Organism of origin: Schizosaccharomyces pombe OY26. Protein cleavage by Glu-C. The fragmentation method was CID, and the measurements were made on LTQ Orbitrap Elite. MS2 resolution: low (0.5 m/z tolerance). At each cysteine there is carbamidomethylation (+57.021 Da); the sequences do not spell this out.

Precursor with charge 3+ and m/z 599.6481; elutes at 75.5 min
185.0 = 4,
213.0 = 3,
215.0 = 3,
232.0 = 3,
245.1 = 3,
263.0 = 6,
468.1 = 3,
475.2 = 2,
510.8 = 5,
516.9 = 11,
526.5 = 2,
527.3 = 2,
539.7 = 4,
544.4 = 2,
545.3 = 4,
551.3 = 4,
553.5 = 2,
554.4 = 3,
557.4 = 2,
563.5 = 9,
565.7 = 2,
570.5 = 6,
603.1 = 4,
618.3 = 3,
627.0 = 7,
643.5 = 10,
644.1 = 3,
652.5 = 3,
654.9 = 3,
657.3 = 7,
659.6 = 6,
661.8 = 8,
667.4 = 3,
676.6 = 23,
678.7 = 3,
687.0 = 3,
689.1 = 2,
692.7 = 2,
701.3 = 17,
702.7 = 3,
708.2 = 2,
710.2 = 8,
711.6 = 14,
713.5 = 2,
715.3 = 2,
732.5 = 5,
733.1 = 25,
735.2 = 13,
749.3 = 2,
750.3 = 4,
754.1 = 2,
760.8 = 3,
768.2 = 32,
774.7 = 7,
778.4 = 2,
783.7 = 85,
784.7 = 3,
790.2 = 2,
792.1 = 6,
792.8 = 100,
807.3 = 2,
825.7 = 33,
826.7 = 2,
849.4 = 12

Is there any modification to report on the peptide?
Nope.

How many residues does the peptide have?
The peptide has 16 residues.

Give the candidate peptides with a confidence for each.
{"ACTIVLRGATHQLLDE": "very high"}

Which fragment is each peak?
{"y2": 263.0, "y12 2+": 676.6, "y13 2+": 733.1, "y14 2+": 783.7, "b2": 232.0, "b5": 545.3, "b13 2+": 711.6, "b14 2+": 768.2, "b15 2+": 825.7, "y14-H2O 3+": 516.9, "b5-H2O": 527.3}

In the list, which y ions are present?
y2, y12, y13 and y14.

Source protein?
Probable T-complex protein 1 subunit beta (cct2, Q10147), residues 366 to 381.

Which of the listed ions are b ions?
b2, b5, b13, b14 and b15.